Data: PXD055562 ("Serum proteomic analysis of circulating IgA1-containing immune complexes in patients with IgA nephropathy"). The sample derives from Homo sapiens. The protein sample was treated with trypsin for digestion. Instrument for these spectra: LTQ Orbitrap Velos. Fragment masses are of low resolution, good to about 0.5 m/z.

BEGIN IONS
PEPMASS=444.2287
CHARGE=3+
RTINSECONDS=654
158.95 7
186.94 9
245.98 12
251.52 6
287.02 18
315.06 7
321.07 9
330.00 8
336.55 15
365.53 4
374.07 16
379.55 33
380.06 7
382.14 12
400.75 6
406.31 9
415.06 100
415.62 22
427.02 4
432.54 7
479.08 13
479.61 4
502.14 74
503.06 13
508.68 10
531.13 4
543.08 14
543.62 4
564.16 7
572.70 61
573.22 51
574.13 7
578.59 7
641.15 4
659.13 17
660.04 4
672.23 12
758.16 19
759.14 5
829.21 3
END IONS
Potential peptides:
#1 SVQESQVAQQAR: very strong
Formula: C53H91N19O21
Precursor mass error: +0.4 ppm
Cleavages seen: 9 of 11
From protein: Apolipoprotein C-III (APOC3, P02656)
Organism: Homo sapiens
Order taken from the database: S1-V2, E4-S5
Labelled peaks: 415.06 is b8++, 502.14 is y4, 572.70 is y10++, 573.22 is y5, 379.55 is b7++, 758.16 is b7, 287.02 is a3 or y5++, 659.13 is b6, 374.07 is y3, 336.55 is y6++, 543.08 is b10++, 479.08 is b9++, 503.06 is y4 13C, 672.23 is y6, 245.98 is y2, 508.68 is y9++, 321.07 is b6-H2O++, 186.94 is b2, 406.31 is b8-H2O++, 330.00 is b6++, 574.13 is y5 13C, 158.95 is a2, 578.59 is b11++, 315.06 is b3, 400.75 is y7++, 251.52 is y4++, 759.14 is b7 13C, 660.04 is b6 13C, 531.13 is b5, 641.15 is b6-H2O, 427.02 is b4-NH3, 829.21 is b8